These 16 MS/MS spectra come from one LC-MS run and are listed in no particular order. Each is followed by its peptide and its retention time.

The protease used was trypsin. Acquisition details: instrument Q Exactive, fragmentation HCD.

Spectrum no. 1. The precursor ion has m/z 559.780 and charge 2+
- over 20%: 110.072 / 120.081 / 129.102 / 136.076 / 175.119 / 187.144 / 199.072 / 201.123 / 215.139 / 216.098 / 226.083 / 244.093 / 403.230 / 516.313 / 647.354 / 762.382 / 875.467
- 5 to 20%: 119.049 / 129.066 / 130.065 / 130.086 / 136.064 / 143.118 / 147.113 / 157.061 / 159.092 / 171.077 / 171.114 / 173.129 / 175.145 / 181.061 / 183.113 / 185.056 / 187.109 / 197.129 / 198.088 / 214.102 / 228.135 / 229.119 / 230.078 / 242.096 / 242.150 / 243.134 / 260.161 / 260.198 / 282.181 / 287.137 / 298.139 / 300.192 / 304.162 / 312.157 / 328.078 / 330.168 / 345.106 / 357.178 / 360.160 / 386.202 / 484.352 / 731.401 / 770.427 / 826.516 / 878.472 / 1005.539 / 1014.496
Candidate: NELDMLVER
Conf.: very high, 99%
Peaks accounted for:
ion	m/z
y1	175.119
internal LD-CO	201.123
internal EL-CO	215.139
a2	216.098
b2-H2O	226.083
internal LD	229.119
internal EL	243.134
b2	244.093
y2-NH3	287.137
y2	304.162
b3	357.178
internal LDM	360.160
y3-NH3	386.202
y3	403.230
y4	516.313
y5	647.354
y6	762.382
y7	875.467
Retention time: 40.0 min

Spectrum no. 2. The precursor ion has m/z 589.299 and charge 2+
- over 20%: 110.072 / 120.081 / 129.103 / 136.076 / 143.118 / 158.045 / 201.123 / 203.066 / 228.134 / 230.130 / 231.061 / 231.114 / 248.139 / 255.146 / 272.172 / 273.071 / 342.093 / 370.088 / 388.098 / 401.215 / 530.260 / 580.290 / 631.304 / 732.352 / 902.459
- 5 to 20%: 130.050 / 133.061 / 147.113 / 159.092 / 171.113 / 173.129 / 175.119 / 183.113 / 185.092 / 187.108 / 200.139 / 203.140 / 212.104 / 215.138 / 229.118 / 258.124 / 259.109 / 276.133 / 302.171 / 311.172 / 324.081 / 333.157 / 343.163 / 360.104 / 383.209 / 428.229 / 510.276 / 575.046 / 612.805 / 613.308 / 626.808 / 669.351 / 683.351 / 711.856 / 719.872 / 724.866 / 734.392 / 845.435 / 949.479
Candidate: QFGITTEEPR
Conf.: very high, 99%
Peaks accounted for:
ion	m/z
imm. F	120.081
y1	175.119
a2	248.139
y2-NH3	255.146
b2-H2O	258.124
b2-NH3	259.109
y2	272.172
b2	276.133
b3	333.157
y3	401.215
b4-H2O	428.229
y4	530.260
p-H2O²⁺	580.290
y5	631.304
y6	732.352
y7	845.435
y8	902.459
Retention time: 27.2 min

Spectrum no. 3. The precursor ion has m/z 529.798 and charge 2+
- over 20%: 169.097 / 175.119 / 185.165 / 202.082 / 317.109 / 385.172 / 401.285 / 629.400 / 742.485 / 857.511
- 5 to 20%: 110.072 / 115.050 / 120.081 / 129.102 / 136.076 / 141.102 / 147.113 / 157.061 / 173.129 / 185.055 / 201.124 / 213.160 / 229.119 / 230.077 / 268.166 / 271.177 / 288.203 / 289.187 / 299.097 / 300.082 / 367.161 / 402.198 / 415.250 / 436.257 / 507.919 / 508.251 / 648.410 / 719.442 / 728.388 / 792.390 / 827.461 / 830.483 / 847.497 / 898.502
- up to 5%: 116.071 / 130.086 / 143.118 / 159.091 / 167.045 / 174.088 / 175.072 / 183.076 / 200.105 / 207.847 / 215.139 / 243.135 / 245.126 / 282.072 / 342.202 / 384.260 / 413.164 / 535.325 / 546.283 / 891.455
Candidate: SNDIVEILR
Conf.: very high, 99%
Peaks accounted for:
ion	m/z
a2	174.088
y1	175.119
b2-NH3	185.055
internal DI-CO	201.124
b2	202.082
internal EI-CO	215.139
internal DI	229.119
internal ND	230.077
internal EI	243.135
y2-NH3	271.177
y2	288.203
b3-H2O	299.097
b3-NH3	300.082
b3	317.109
internal IVE	342.202
y3-NH3	384.260
y3	401.285
b4-NH3	413.164
y5	629.400
y6	742.485
y7	857.511
Another precursor seems to contribute: LVQALVFAAK (2+), giving y1 147.113, b2 213.160, y3 289.187, y4 436.257, y5 535.325, y6 648.410, y7 719.442
Retention time: 42.1 min

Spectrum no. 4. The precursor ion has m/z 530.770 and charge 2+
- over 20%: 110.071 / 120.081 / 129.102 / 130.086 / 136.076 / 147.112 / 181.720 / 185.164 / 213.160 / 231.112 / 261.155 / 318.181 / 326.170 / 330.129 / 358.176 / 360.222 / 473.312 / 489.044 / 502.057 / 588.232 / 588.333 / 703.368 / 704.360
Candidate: [-17.0265]-QFVDDLVNK
Conf.: very high, 99%
Peaks accounted for:
ion	m/z
imm. F	120.081
y1-H2O	129.102
y1-NH3	130.086
y1	147.112
internal LV-CO	185.164
internal LV	213.160
a2	231.112
y2	261.155
internal VDD	330.129
b3	358.176
y3	360.222
y4	473.312
b5	588.232
y5	588.333
y6	703.368
Retention time: 49.9 min

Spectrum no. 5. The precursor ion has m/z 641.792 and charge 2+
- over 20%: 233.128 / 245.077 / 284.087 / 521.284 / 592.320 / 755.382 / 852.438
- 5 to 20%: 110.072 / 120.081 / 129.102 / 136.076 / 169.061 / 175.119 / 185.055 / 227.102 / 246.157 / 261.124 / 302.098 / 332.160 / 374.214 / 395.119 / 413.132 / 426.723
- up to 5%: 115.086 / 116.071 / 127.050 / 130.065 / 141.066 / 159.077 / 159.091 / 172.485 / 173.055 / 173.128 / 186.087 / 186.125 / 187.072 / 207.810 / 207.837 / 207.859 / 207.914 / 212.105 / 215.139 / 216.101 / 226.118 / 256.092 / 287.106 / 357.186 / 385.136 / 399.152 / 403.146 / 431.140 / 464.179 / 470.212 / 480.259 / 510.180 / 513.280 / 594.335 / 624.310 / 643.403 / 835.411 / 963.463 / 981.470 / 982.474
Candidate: EGDEPYAFQAR
Conf.: very high, 99%
Peaks accounted for:
ion	m/z
imm. F	120.081
imm. Y	136.076
a2	159.077
b2-H2O	169.061
internal GD	173.055
y1	175.119
b2	187.072
internal EP	227.102
internal PY-CO	233.128
internal DE	245.077
y2	246.157
internal PY	261.124
b3-H2O	284.087
b3	302.098
internal PYA	332.160
y3-NH3	357.186
y3	374.214
internal GDEP	399.152
a4	403.146
b4-H2O	413.132
y7²⁺	426.723
b4	431.140
b5-H2O	510.180
y4	521.284
y5	592.320
y6	755.382
y7-NH3	835.411
y7	852.438
y8-H2O	963.463
y8	981.470
y8 isotope	982.474
Retention time: 25.5 min

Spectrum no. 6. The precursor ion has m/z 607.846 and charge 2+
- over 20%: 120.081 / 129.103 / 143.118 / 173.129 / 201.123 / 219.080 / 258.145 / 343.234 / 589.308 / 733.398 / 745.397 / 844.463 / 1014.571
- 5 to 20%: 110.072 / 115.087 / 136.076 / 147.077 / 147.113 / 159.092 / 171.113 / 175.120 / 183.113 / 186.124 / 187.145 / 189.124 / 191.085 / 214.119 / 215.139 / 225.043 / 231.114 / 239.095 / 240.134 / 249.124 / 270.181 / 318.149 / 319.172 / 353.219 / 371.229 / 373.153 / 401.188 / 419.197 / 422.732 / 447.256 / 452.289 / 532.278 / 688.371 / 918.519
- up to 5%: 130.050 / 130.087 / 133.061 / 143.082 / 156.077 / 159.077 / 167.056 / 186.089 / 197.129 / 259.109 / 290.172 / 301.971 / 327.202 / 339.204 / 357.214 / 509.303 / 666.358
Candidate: TVGIVGVGNVGSR
Conf.: very high, 99%
Peaks accounted for:
ion	m/z
internal GI-CO	143.118
internal GI	171.113
a2	173.129
y1	175.120
b2-H2O	183.113
internal NV-CO	186.124
b2	201.123
internal NV	214.119
b3-H2O	240.134
b3	258.145
internal VGI	270.181
y3	319.172
internal GIVG	327.202
a4	343.234
b4-H2O	353.219
b4	371.229
y9²⁺	422.732
b5-H2O	452.289
b6-H2O	509.303
y5	532.278
y6	589.308
y7	688.371
y8	745.397
y9	844.463
y11	1014.571
Retention time: 31.7 min

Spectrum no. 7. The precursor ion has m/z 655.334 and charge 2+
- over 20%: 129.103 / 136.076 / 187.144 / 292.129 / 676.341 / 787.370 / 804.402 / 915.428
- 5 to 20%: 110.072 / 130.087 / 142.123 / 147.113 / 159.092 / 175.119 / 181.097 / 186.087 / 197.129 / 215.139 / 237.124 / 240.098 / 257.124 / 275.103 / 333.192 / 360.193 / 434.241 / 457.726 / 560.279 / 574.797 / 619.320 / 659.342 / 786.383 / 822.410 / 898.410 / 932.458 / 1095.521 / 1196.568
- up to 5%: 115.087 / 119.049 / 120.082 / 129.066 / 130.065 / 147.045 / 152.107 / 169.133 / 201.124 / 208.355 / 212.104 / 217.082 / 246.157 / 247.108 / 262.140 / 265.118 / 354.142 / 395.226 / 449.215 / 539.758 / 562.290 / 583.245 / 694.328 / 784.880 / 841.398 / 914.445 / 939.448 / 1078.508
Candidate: LTYQQGGQTWK
Conf.: very high, 99%
Peaks accounted for:
ion	m/z
y1-H2O	129.103
y1-NH3	130.087
imm. Y	136.076
y1	147.113
imm. W	159.092
internal QG	186.087
a2	187.144
b2-H2O	197.129
b2	215.139
internal TY-CO	237.124
internal TY-H2O	247.108
internal QQ	257.124
internal TY	265.118
internal YQ	292.129
y2	333.192
b3-H2O	360.193
y3	434.241
y8-H2O²⁺	457.726
y5	619.320
y6	676.341
y7-H2O	786.383
y7-NH3	787.370
y7	804.402
y8-H2O	914.445
y8-NH3	915.428
y8	932.458
y9	1095.521
y10	1196.568
Retention time: 20.9 min

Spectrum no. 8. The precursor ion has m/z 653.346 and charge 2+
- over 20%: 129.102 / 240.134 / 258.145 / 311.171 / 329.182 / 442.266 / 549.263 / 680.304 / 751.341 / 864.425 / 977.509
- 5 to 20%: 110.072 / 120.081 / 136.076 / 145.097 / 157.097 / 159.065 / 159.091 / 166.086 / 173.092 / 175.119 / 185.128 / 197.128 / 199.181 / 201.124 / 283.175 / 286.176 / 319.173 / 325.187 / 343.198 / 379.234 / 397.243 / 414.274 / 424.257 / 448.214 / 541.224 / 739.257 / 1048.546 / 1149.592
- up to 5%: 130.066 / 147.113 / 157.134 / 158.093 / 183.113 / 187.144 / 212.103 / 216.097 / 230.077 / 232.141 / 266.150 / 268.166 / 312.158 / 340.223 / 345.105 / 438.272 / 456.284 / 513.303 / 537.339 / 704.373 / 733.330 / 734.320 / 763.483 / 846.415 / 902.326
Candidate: GVTALIAMTESGR
Conf.: very high, 99%
Peaks accounted for:
ion	m/z
a2	129.102
internal TA-CO	145.097
b2	157.097
internal AL-CO	157.134
y1-NH3	158.093
internal TA	173.092
y1	175.119
internal VT-H2O	183.113
internal AL	185.128
internal VT	201.124
y2	232.141
b3-H2O	240.134
b3	258.145
internal TAL-H2O	268.166
internal TAL	286.176
b4-H2O	311.171
y3	319.173
b4	329.182
a5	414.274
b5-H2O	424.257
b5	442.266
y4	448.214
b6-H2O	537.339
y5	549.263
y6	680.304
y7-H2O	733.330
y7-NH3	734.320
y7	751.341
y8-H2O	846.415
y8	864.425
y9	977.509
y10	1048.546
y11	1149.592
Retention time: 44.8 min

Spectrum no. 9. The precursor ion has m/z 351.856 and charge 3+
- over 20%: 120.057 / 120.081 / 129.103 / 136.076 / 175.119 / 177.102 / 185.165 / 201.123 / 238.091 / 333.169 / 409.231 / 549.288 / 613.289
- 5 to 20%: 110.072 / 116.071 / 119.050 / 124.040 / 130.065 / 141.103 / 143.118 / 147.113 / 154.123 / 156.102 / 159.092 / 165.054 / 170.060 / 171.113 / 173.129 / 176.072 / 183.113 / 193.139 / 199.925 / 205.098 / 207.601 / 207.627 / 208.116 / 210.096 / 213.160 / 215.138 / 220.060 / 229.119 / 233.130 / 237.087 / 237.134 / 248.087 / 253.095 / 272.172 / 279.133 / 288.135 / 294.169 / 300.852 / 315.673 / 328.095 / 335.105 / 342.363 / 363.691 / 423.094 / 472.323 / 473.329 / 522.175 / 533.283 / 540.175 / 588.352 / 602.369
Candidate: DIVIGM[+15.9949]PHR
Conf.: very high, 98%
Peaks accounted for:
ion	m/z
imm. H	110.072
y1	175.119
a2	201.123
b2	229.119
y2-H2O	294.169
y6²⁺	363.691
y3	409.231
y5-CH4SO	549.288
y5	613.289
Retention time: 20.2 min

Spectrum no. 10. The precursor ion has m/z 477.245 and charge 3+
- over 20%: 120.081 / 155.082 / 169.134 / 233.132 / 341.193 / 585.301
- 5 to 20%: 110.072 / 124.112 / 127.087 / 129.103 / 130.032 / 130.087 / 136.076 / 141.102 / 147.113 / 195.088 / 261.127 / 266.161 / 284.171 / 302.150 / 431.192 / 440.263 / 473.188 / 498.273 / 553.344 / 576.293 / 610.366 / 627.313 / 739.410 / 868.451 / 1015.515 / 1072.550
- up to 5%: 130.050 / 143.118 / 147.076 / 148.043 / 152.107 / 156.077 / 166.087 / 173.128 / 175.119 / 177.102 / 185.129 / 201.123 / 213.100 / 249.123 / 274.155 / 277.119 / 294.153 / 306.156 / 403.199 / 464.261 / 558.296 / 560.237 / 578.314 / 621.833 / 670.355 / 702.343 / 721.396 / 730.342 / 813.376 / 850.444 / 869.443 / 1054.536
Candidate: M[+15.9949]IPGFEEGLVGHK
Conf.: very high, 99%
Peaks accounted for:
ion	m/z
imm. H	110.072
imm. F	120.081
internal PG-CO	127.087
y1-H2O	129.103
y1-NH3	130.087
y1	147.113
internal PG	155.082
internal GH	195.088
a2	233.132
internal FE-CO	249.123
b2	261.127
y2-H2O	266.161
internal FE	277.119
y2	284.171
internal PGF	302.150
y3	341.193
internal PGFE	431.192
y4	440.263
b5-CH4SO	498.273
y5	553.344
internal PGFEE	560.237
y11-H2O²⁺	576.293
y11²⁺	585.301
y6	610.366
b6-CH4SO	627.313
y7-H2O	721.396
y7	739.410
b8-CH4SO	813.376
y8-H2O	850.444
y8	868.451
y9	1015.515
y10-H2O	1054.536
y10	1072.550
Retention time: 34.4 min

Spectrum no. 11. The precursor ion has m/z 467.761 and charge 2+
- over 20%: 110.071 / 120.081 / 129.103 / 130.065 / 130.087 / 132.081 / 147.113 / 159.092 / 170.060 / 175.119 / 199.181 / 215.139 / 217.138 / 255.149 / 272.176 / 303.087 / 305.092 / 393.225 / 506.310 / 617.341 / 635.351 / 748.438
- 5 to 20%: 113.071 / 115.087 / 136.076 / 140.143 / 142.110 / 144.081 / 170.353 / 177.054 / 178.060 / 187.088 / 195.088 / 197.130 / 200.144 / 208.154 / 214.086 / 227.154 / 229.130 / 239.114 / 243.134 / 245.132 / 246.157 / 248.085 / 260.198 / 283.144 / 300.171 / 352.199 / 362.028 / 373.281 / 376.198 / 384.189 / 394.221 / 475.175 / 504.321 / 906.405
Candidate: WLELFAR
Conf.: very high, 99%
Peaks accounted for:
ion	m/z
imm. F	120.081
imm. W	159.092
y1	175.119
y2-NH3	229.130
y2	246.157
a2	272.176
b2	300.171
y3-NH3	376.198
y3	393.225
y4	506.310
y5-H2O	617.341
y5	635.351
y6	748.438
Retention time: 52.7 min

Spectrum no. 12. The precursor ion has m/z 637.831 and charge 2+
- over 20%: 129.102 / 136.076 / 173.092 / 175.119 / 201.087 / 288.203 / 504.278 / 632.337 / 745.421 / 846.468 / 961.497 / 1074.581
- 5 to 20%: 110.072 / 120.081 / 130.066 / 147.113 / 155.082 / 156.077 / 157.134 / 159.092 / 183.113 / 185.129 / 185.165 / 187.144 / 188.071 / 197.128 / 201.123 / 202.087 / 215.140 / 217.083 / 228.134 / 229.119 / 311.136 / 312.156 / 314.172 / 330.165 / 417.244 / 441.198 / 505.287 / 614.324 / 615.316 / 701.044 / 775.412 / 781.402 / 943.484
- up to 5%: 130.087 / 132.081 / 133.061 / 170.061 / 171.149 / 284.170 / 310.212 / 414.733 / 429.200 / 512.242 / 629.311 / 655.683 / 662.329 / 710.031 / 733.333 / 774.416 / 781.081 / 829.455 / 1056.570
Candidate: AELDTLQSEIR
Conf.: very high, 99%
Peaks accounted for:
ion	m/z
a2	173.092
y1	175.119
internal TL-CO	187.144
internal TL-H2O	197.128
b2	201.087
internal LD-CO	201.123
internal TL	215.140
internal DT	217.083
internal LD	229.119
y2	288.203
internal LDT-H2O	312.156
b3	314.172
internal LDT	330.165
y7-H2O²⁺	414.733
y3	417.244
b4	429.200
y4	504.278
y5-H2O	614.324
y5-NH3	615.316
y5	632.337
y6	745.421
y7	846.468
y8-H2O	943.484
y8	961.497
y9-H2O	1056.570
y9	1074.581
Retention time: 35.2 min

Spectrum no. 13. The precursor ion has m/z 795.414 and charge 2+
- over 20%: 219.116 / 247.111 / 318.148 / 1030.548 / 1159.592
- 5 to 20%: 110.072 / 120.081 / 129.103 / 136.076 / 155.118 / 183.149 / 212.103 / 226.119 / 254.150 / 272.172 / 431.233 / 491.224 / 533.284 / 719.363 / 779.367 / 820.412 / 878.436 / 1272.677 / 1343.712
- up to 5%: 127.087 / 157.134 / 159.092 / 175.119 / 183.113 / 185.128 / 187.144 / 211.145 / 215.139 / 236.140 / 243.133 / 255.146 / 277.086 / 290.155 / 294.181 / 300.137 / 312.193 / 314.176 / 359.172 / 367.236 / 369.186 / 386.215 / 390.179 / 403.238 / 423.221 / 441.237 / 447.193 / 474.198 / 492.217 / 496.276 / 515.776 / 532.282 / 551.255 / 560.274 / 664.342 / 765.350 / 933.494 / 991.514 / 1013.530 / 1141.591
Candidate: M[+15.9949]VALEPITWFNPR
Conf.: very high, 99%
Peaks accounted for:
ion	m/z
imm. F	120.081
internal AL-CO	157.134
imm. W	159.092
y1	175.119
b2-CH4SO	183.113
internal PI-CO	183.149
internal AL	185.128
internal IT-CO	187.144
internal PI	211.145
internal NP	212.103
internal IT	215.139
a2	219.116
internal LE	243.133
b2	247.111
b3-CH4SO	254.150
y2-NH3	255.146
y2	272.172
a3	290.155
internal PIT-H2O	294.181
b3-H2O	300.137
internal PIT	312.193
b3	318.148
internal FNP	359.172
b4-CH4SO	367.236
y3-NH3	369.186
y3	386.215
a4	403.238
b4	431.233
internal EPIT	441.237
b5-CH4SO	496.276
y8²⁺	515.776
a5	532.282
y4	533.284
b5	560.274
y5	719.363
y6	820.412
y7	933.494
y8-NH3	1013.530
y8	1030.548
y9	1159.592
y10	1272.677
y11	1343.712
Retention time: 59.7 min

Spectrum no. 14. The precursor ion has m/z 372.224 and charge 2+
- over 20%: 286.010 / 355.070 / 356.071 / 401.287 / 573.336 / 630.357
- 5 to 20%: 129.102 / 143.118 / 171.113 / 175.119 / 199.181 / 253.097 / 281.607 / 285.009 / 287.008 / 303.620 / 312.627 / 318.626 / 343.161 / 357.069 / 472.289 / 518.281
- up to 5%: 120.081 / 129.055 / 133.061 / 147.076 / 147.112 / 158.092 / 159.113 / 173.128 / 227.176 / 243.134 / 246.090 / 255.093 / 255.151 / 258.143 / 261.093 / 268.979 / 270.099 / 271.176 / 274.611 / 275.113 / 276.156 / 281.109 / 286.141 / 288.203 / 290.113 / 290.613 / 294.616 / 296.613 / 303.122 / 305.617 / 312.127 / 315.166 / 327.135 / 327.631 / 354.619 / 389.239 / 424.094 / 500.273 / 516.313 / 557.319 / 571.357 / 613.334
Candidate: LGGDILR
Conf.: very high, 98%
Peaks accounted for:
ion	m/z
a2	143.118
y1-NH3	158.092
b2	171.113
y1	175.119
internal IL-CO	199.181
internal IL	227.176
y2-NH3	271.176
internal GDI	286.141
y2	288.203
a4	315.166
b4	343.161
y3	401.287
y4	516.313
y5	573.336
y6-NH3	613.334
y6	630.357
Retention time: 25.1 min

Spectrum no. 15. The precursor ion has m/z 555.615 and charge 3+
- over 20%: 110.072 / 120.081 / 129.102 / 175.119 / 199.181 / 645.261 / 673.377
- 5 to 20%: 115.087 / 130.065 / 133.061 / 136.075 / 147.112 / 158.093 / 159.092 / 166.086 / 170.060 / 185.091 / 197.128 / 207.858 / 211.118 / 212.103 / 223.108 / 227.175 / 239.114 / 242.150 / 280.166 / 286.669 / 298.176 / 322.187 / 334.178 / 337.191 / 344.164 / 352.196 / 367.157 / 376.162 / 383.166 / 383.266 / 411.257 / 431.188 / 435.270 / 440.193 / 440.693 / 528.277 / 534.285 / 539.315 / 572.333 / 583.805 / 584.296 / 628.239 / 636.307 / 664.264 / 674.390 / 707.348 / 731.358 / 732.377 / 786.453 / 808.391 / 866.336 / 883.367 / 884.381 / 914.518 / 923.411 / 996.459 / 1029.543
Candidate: HTM[+15.9949]IHDQITHLFR
Conf.: very high, 99%
Peaks accounted for:
ion	m/z
imm. H	110.072
imm. F	120.081
y1-NH3	158.093
y1	175.119
a2	211.118
b2	239.114
internal QI	242.150
y4²⁺	286.669
y2	322.187
y5²⁺	337.191
internal ITH	352.196
b6-H2O²⁺	367.157
b6²⁺	376.162
b7-H2O²⁺	431.188
y3	435.270
b7²⁺	440.193
b7²⁺ isotope	440.693
p-CH4SO³⁺	534.285
y4	572.333
y9²⁺	583.805
y5	673.377
y6	786.453
y7	914.518
y8	1029.543
Retention time: 25.8 min

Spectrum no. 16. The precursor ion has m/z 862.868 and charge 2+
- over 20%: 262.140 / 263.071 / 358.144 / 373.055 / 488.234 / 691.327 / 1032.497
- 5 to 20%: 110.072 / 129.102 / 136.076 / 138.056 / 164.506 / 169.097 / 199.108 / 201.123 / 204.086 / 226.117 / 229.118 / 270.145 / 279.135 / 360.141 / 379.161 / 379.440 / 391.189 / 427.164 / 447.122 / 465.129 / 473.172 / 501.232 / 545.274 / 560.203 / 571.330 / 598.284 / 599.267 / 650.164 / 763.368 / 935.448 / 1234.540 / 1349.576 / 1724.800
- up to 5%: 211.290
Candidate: EVM[+15.9949]DSDPATFQPEDK
Conf.: very high, 99%
Peaks accounted for:
ion	m/z
y1-H2O	129.102
internal PA	169.097
a2	201.123
internal QP	226.117
b2	229.118
y2	262.140
internal M[+15.9949]D	263.071
internal PAT	270.145
b3-H2O	358.144
y3	391.189
internal M[+15.9949]DSD	465.129
b4-H2O	473.172
y4	488.234
internal PATFQ	545.274
b5-H2O	560.203
y5-H2O	598.284
y5-NH3	599.267
y6	763.368
y8	935.448
y9	1032.497
y11	1234.540
y12	1349.576
Retention time: 24.1 min